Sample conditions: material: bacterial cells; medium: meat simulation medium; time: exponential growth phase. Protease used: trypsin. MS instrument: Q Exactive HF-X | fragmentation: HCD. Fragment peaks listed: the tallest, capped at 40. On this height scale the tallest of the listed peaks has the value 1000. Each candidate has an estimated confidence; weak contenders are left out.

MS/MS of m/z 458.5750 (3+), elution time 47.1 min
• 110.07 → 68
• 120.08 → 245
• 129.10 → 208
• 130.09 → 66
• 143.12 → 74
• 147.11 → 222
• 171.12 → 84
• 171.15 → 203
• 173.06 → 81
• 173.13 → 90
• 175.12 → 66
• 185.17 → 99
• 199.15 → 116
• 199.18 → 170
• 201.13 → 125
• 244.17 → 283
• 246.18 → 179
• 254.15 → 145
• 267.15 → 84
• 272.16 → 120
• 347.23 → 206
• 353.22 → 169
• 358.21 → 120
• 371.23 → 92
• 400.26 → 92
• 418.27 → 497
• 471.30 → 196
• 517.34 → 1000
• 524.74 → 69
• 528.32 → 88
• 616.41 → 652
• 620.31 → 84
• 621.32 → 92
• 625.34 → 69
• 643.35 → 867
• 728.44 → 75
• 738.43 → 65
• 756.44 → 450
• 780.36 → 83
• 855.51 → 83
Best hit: LIVMHDDFIDR - leaning
Precursor neutral mass: 1372.703 Da
Identified fragments:
m/z 120.08: imm. F
m/z 199.18: a(2)
m/z 780.36: y(6)
m/z 524.74: y(8)^2+
m/z 110.07: imm. H
m/z 175.12: y(1)